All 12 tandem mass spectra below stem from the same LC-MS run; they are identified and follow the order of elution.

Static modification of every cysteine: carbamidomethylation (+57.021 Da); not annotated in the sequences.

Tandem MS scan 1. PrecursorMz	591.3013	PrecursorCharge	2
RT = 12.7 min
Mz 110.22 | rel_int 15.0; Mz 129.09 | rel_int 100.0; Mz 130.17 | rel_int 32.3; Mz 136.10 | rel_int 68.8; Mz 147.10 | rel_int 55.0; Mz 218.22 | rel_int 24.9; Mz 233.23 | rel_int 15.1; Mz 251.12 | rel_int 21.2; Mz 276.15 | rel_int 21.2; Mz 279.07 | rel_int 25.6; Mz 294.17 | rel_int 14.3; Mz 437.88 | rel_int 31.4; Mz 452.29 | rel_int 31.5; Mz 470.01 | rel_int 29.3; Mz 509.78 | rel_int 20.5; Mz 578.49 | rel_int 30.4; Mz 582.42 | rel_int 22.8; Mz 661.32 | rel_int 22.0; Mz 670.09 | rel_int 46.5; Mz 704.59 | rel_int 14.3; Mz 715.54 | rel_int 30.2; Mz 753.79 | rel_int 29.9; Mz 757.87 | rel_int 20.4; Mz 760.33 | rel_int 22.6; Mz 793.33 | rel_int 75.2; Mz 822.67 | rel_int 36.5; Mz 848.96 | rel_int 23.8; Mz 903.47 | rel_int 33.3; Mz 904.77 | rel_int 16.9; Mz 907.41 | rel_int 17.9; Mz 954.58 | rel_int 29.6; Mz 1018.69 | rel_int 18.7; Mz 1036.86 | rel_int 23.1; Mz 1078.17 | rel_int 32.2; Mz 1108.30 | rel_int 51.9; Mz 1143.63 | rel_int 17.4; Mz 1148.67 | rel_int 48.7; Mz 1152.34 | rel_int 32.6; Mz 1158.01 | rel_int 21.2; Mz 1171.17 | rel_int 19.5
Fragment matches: {"110.22": "immonium H", "129.09": "y1-H2O", "147.10": "y1", "251.12": "a2", "279.07": "b2", "452.29": "y8++", "509.78": "y9++", "578.49": "y5", "582.42": "p-H2O++", "661.32": "b6", "715.54": "y6", "760.33": "b7", "903.47": "y8", "907.41": "b8", "1018.69": "y9"}
Sequence: YDSTHGVFKK
Confidence: 99%
Elemental formula: C54H80N14O16 | Error: +0.3 ppm | Share of listed intensity explained: 38% | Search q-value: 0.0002 | Residues whose order the peaks leave open: S3-T4

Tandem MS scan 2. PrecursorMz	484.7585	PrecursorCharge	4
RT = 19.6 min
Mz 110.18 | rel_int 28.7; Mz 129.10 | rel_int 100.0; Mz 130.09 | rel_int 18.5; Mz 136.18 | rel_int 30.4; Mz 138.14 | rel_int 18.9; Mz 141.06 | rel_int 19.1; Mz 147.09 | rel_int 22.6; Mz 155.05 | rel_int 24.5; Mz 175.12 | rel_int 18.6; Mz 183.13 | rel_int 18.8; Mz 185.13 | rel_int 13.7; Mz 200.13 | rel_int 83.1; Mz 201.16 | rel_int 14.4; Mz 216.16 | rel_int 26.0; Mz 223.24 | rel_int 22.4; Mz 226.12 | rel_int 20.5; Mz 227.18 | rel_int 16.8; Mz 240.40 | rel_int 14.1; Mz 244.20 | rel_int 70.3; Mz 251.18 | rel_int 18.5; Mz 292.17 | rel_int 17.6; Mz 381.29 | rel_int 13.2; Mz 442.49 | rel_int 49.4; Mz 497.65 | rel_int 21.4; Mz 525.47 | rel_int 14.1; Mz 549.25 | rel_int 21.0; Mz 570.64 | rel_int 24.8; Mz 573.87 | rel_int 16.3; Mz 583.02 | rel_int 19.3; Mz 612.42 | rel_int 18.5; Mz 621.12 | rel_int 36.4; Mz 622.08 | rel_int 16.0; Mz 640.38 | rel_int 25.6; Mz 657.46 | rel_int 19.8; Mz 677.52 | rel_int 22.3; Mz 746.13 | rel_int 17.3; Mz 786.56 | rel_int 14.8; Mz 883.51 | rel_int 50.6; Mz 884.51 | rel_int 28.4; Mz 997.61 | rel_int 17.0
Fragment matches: {"110.18": "immonium H", "129.10": "y1-H2O", "136.18": "immonium Y", "147.09": "y1", "200.13": "a2", "226.12": "y2-H2O", "244.20": "y2", "292.17": "b5++", "381.29": "y3", "442.49": "y7++", "570.64": "y15+++", "621.12": "y11++", "640.38": "b12++ or y5-NH3", "657.46": "y5", "677.52": "y12++", "746.13": "y13++", "786.56": "y6", "883.51": "y7", "884.51": "y7 isotope"}
Sequence: NIAM[Oxidation]HIAASKPEYLHPK
Confidence: 99%
Elemental formula: C87H138N24O24S | Error: +0.6 ppm | Share of listed intensity explained: 64% | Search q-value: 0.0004 | Residues whose order the peaks leave open: N1-I2, A3-M4, A7-K10, Y13-L14

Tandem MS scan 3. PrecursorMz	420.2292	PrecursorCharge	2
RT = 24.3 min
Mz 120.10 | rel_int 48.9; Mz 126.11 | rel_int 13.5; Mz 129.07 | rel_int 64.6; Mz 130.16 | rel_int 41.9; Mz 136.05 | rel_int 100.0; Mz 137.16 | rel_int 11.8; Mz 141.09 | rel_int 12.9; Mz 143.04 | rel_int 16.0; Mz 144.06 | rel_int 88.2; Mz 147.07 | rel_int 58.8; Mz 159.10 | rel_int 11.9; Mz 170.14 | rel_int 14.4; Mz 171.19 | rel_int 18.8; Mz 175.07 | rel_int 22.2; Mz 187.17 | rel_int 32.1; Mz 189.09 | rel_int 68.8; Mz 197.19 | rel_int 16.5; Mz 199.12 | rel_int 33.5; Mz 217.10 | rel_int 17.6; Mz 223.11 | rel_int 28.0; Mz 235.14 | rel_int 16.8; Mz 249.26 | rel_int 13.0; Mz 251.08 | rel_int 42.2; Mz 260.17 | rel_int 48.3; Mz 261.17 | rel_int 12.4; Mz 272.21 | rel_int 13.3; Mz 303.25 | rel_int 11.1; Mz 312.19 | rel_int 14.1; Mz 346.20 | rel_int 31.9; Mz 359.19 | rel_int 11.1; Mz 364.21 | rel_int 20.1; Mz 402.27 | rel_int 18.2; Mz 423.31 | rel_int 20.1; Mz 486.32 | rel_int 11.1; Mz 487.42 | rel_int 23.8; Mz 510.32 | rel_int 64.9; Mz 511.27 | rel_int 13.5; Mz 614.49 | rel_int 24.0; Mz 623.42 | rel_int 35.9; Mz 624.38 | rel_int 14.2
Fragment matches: {"129.07": "y1-H2O", "136.05": "immonium Y", "147.07": "y1", "189.09": "a2", "199.12": "b2-H2O", "217.10": "b2", "260.17": "y2", "312.19": "b3-H2O", "423.31": "y3", "510.32": "y4", "511.27": "y4 isotope", "623.42": "y5", "624.38": "y5 isotope"}
Sequence: DTISYLK
Confidence: 99%
Elemental formula: C38H62N8O13 | Error: +0.3 ppm | Share of listed intensity explained: 47% | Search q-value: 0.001 | Residues whose order the peaks leave open: D1-T2

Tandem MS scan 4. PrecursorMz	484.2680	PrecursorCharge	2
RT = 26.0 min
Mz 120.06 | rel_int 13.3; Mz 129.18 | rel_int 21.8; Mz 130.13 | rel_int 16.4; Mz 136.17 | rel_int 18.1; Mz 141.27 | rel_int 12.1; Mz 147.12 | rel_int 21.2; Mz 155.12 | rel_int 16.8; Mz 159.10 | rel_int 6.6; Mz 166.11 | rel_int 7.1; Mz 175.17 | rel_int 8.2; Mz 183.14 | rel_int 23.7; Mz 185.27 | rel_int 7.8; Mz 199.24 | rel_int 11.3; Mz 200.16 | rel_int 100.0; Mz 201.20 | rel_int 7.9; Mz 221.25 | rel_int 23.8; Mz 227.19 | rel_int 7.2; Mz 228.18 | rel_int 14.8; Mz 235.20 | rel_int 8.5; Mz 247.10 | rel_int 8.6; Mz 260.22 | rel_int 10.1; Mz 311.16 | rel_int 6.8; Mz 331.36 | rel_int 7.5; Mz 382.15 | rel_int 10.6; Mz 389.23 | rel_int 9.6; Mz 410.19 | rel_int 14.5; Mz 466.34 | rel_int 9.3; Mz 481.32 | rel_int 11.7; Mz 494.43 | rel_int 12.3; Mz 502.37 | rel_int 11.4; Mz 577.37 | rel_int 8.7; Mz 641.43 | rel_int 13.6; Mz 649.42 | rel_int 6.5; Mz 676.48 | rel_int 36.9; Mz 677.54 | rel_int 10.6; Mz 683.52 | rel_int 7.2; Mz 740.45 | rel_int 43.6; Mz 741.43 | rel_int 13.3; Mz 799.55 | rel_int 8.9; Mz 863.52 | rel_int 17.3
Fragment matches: {"129.18": "y1-H2O", "136.17": "immonium Y", "147.12": "y1", "200.16": "a2", "228.18": "b2", "260.22": "y2", "331.36": "y3", "494.43": "y4", "641.43": "y5", "740.45": "y6", "741.43": "y6 isotope"}
Sequence: NIVM[Oxidation]YAIK
Confidence: 99%
Elemental formula: C44H74N10O12S | Error: +0.6 ppm | Share of listed intensity explained: 44% | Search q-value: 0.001 | Residues whose order the peaks leave open: N1-I2

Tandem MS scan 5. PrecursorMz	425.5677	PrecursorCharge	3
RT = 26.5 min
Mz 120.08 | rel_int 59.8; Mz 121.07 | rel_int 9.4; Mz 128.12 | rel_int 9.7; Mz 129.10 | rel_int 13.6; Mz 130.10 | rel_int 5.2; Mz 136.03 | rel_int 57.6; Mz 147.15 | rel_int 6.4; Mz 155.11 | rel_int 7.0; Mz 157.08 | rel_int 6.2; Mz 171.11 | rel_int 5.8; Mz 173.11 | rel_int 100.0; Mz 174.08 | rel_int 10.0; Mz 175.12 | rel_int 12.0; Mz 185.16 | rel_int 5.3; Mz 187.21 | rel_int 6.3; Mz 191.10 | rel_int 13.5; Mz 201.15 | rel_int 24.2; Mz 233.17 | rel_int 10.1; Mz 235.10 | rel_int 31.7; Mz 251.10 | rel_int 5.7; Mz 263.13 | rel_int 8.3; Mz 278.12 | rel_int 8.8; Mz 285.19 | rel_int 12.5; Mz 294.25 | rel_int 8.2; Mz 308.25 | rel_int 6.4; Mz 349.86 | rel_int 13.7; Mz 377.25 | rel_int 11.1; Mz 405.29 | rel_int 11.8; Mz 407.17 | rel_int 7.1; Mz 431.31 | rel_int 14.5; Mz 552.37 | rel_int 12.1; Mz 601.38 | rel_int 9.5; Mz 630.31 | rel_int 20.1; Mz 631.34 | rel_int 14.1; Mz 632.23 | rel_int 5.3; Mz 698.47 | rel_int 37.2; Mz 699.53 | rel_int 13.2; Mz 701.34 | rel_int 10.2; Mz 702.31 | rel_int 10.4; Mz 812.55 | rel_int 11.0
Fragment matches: {"120.08": "immonium F", "129.10": "y1-H2O", "136.03": "immonium Y", "147.15": "y1", "173.11": "a2", "201.15": "b2", "294.25": "y2", "349.86": "y6++", "431.31": "y3", "601.38": "y5", "698.47": "y6", "699.53": "y6 isotope", "812.55": "y7"}
Sequence: TVVYNPGLHFK
Confidence: 99%
Elemental formula: C61H91N15O15 | Error: -0.5 ppm | Share of listed intensity explained: 57% | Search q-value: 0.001 | Residues whose order the peaks leave open: T1-V2, V3-Y4, G7-L8

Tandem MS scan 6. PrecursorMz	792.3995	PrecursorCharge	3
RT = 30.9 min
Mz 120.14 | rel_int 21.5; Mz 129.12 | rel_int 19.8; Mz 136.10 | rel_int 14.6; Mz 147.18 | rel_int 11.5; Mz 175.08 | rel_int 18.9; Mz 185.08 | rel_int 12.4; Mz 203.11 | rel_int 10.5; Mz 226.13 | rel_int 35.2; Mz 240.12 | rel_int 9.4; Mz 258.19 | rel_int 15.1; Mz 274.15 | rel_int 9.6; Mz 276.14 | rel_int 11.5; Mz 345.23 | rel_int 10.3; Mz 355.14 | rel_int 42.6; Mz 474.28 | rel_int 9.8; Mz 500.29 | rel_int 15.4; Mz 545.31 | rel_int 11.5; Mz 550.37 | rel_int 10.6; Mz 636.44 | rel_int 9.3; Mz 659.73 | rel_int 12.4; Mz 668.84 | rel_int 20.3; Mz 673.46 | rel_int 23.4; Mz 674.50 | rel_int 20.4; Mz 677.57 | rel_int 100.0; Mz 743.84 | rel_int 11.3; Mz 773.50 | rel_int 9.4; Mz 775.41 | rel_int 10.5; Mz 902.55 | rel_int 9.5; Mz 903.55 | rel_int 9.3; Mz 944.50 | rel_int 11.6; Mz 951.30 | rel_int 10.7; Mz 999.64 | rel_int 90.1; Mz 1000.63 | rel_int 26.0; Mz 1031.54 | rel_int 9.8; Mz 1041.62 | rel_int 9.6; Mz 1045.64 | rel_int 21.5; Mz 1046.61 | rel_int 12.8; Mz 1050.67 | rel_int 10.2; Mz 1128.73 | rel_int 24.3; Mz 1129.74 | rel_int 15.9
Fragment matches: {"120.14": "immonium F", "129.12": "y1-H2O", "136.10": "immonium Y", "147.18": "y1", "240.12": "b2-H2O", "258.19": "b2", "276.14": "y2-H2O", "474.28": "b8++", "659.73": "b12++", "944.50": "y17-H2O++", "1041.62": "b19++", "1050.67": "y19-H2O++"}
Sequence: KEVLNSLYNGISGITFSEEM[Oxidation]K
Confidence: 90%
Elemental formula: C104H167N25O36S | Error: +1.7 ppm | Share of listed intensity explained: 20% | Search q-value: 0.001 | Residues whose order the peaks leave open: K1-E2, V3-Y8, N9-S12, G13-E19

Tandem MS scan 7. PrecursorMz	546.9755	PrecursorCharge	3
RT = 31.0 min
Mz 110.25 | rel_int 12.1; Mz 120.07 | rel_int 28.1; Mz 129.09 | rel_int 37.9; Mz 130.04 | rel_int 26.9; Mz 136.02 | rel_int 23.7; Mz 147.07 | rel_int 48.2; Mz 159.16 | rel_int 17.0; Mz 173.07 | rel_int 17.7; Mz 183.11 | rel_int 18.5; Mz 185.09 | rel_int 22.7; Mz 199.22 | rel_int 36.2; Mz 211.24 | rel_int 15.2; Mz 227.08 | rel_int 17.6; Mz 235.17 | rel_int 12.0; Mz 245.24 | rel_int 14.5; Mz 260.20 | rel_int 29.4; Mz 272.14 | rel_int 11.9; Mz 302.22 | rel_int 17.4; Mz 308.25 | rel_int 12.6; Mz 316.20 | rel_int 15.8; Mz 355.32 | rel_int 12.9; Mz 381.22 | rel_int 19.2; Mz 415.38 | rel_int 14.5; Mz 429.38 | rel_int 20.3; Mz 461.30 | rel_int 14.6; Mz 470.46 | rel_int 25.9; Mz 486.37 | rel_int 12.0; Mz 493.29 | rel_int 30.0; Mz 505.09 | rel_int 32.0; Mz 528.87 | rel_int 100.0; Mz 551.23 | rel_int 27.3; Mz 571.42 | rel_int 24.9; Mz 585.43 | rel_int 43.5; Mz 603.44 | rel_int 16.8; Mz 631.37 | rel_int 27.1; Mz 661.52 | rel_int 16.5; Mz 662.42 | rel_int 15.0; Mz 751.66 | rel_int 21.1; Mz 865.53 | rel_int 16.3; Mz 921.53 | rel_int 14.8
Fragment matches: {"129.09": "y1-H2O", "147.07": "y1", "159.16": "immonium W", "260.20": "y2", "308.25": "b3", "316.20": "b5++", "355.32": "y3-H2O", "429.38": "b7++", "470.46": "y4", "493.29": "b8++", "505.09": "y9++", "528.87": "b9++", "585.43": "b10++", "631.37": "b5", "751.66": "y13++"}
Sequence: HGIWHPEQAIPIIK
Confidence: 99%
Elemental formula: C78H119N21O18 | Error: +0.3 ppm | Share of listed intensity explained: 50% | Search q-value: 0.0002 | Residues whose order the peaks leave open: G2-I3, W4-H5, P6-E7, P11-I12

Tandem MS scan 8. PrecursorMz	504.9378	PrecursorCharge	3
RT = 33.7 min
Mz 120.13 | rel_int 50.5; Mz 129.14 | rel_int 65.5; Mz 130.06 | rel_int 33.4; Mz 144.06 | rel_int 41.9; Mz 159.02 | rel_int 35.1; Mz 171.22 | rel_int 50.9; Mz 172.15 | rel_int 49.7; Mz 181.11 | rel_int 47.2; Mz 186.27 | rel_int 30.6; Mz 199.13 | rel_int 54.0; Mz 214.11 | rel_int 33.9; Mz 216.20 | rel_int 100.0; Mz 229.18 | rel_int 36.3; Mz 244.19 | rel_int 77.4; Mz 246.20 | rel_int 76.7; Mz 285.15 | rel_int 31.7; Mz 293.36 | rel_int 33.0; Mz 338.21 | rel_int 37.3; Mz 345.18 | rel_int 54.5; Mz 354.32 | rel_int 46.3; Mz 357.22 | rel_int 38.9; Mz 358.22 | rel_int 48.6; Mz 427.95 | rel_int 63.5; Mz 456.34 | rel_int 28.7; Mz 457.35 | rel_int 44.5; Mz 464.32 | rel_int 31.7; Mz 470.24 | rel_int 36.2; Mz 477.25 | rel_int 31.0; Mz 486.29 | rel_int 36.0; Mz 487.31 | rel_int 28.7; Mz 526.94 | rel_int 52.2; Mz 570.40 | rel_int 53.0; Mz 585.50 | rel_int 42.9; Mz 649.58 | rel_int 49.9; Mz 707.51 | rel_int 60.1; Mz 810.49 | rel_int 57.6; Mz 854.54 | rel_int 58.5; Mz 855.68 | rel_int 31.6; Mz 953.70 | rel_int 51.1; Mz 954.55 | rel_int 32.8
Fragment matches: {"120.13": "immonium F", "129.14": "y1-H2O", "216.20": "b2", "244.19": "y2", "354.32": "y6++", "358.22": "y3", "427.95": "y7++", "457.35": "y4", "477.25": "y8++", "526.94": "y9++", "570.40": "y5", "649.58": "y11++", "707.51": "y6", "854.54": "y7", "855.68": "y7 isotope", "953.70": "y8", "954.55": "y8 isotope"}
Sequence: SQMNVVFHLVNPK
Confidence: 99%
Elemental formula: C68H109N19O18S | Error: -0.2 ppm | Share of listed intensity explained: 49% | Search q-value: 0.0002 | Residues whose order the peaks leave open: S1-Q2, M3-N4, P12-K13

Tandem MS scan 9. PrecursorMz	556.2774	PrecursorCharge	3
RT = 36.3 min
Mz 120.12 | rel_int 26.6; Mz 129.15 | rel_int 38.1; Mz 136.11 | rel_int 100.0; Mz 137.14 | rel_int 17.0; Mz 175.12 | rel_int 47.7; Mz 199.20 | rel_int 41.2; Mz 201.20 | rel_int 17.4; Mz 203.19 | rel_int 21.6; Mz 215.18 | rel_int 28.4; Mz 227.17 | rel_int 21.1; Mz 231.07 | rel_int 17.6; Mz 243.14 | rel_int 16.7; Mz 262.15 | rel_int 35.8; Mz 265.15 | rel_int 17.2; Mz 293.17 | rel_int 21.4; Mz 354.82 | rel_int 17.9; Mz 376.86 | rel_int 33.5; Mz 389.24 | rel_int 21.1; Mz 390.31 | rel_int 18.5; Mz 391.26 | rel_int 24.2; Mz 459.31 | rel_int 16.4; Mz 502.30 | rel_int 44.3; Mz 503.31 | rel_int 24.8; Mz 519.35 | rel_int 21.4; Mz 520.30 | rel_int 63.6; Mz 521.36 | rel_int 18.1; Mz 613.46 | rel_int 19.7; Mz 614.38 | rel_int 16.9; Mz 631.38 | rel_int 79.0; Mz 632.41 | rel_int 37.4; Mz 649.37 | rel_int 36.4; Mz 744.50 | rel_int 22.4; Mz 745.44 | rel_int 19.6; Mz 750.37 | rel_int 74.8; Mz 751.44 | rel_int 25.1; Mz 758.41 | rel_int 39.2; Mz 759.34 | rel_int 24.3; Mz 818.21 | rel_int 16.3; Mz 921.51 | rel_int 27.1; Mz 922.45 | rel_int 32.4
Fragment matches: {"136.11": "immonium Y", "175.12": "y1", "199.20": "a2", "227.17": "b2", "262.15": "y2", "391.26": "y3", "459.31": "b8++", "519.35": "b4", "520.30": "y4", "521.36": "y4 isotope", "649.37": "y5", "750.37": "y6", "751.44": "y6 isotope"}
Sequence: ILYELEGVTEEESR
Confidence: 99%
Elemental formula: C72H115N17O28 | Error: +0.4 ppm | Share of listed intensity explained: 42% | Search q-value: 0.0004 | Residues whose order the peaks leave open: Y3-E4, L5-V8

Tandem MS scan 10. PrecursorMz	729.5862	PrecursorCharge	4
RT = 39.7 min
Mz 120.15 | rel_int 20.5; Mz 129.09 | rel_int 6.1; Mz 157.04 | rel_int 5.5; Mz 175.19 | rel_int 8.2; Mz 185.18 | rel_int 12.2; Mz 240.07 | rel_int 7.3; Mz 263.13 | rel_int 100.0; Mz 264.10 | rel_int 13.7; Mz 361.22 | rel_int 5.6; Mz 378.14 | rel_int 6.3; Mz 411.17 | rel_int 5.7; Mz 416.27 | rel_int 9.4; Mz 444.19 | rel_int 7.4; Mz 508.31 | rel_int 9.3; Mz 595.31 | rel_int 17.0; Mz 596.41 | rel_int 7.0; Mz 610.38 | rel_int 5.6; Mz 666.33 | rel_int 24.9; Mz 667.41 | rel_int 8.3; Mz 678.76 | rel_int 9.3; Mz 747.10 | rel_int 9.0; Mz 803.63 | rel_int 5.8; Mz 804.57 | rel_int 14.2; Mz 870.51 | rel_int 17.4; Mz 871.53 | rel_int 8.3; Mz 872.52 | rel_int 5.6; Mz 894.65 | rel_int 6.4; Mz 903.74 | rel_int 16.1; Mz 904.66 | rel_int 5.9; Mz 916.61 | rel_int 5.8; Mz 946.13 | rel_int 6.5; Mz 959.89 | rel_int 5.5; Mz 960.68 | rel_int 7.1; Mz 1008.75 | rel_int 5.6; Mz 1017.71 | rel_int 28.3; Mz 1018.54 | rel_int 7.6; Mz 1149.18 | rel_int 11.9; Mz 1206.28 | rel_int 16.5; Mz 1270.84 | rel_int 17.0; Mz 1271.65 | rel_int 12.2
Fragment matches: {"120.15": "immonium F", "263.13": "y2", "610.38": "b5", "678.76": "b18+++", "747.10": "b13++", "804.57": "b21+++", "894.65": "b16-H2O++", "903.74": "b16++", "959.89": "b17++", "1017.71": "b18++", "1206.28": "b21++", "1270.84": "b22++"}
Sequence: IETHESNKDLTHSPSEIDFDDEIPF
Confidence: 90%
Elemental formula: C127H187N31O48 | Error: +0.4 ppm | Share of listed intensity explained: 49% | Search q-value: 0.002 | Residues whose order the peaks leave open: I1-E5, S6-S13, P14-E16, F19-D21, P24-F25

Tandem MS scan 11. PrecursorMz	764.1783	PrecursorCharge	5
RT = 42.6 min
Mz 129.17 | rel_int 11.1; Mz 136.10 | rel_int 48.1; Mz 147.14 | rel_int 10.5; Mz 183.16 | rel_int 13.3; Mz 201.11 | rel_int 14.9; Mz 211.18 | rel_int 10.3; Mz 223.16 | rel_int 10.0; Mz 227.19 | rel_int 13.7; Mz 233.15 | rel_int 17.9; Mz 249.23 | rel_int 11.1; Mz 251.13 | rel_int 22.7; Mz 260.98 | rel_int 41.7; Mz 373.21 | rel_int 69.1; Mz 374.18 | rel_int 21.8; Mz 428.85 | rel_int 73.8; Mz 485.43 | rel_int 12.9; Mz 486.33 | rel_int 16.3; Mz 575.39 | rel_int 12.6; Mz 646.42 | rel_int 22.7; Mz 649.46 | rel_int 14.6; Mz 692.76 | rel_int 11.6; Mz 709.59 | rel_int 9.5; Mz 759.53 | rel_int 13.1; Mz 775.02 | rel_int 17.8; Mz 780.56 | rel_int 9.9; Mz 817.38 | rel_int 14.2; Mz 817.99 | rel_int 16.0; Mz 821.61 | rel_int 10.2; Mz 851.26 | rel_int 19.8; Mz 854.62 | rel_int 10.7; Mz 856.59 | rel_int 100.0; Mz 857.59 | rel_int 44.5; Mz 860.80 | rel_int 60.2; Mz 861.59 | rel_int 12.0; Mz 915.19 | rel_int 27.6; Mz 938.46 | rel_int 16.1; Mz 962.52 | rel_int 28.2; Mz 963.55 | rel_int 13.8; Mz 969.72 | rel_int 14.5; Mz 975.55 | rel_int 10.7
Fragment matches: {"129.17": "y1-H2O", "136.10": "immonium Y", "147.14": "y1", "223.16": "a2", "233.15": "b2-H2O", "251.13": "b2", "373.21": "y3", "374.18": "y3 isotope", "486.33": "y4", "649.46": "y5", "775.02": "b20+++", "860.80": "b22+++", "938.46": "b8", "962.52": "y8", "963.55": "y8 isotope"}
Sequence: HLTNDQNDPLIWSHNHVEGNQEYISLLYIPEK
Confidence: 90%
Elemental formula: C171H254N46O54 | Error: +0.2 ppm | Share of listed intensity explained: 41% | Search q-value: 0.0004 | Residues whose order the peaks leave open: H1-L2, T3-D8, P9-N20, Q21-E22, Y23-I24, S25-L27, P30-E31

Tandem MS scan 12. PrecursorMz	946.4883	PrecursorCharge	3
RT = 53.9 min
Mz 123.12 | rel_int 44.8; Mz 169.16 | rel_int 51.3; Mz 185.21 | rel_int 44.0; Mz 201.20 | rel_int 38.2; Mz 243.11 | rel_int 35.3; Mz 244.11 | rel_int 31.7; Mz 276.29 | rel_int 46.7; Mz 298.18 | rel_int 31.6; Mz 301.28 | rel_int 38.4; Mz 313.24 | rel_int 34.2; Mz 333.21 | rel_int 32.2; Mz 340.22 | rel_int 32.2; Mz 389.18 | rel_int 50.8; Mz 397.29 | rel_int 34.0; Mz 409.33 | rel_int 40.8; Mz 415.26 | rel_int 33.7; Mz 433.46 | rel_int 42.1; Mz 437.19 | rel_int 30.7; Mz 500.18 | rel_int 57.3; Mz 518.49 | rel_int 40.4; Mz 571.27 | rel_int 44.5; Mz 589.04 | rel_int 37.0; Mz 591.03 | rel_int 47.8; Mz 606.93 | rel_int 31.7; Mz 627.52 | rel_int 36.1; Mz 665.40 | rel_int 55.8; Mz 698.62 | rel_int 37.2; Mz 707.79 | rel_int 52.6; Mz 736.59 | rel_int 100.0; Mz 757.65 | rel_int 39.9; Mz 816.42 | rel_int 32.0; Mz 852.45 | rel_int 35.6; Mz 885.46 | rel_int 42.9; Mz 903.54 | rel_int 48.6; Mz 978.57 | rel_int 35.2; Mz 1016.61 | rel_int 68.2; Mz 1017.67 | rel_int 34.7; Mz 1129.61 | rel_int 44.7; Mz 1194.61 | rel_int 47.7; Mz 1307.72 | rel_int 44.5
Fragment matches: {"276.29": "y2", "333.21": "y5++", "389.18": "y3", "518.49": "y4", "665.40": "y5", "736.59": "y6", "816.42": "b7", "903.54": "b8", "978.57": "y8", "1016.61": "b9", "1017.67": "b9 isotope", "1129.61": "b10", "1194.61": "y10", "1307.72": "y11"}
Sequence: KAM[Oxidation]LQDISILTGGSVISEELAM[Oxidation]ELEK
Confidence: 90%
Elemental formula: C121H209N29O44S2 | Error: -0.7 ppm | Share of listed intensity explained: 40% | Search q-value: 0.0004 | Residues whose order the peaks leave open: K1-I7, T11-V15, S17-E18, E19-L20, E25-K26

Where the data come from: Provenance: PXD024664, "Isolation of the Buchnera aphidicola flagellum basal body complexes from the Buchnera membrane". Sample: Buchnera aphidicola str. APS (Acyrthosiphon pisum). Sample conditions: strain: APS (symbiont of Acyrthosiphon pisum); material: Buchnera cells isolated from pea aphids; host: Acyrthosiphon pisum line LSR1, 4th instar. The proteins were cleaved with trypsin. MS/MS acquired on Orbitrap Fusion. Expect fragment mass errors of up to 0.5 m/z.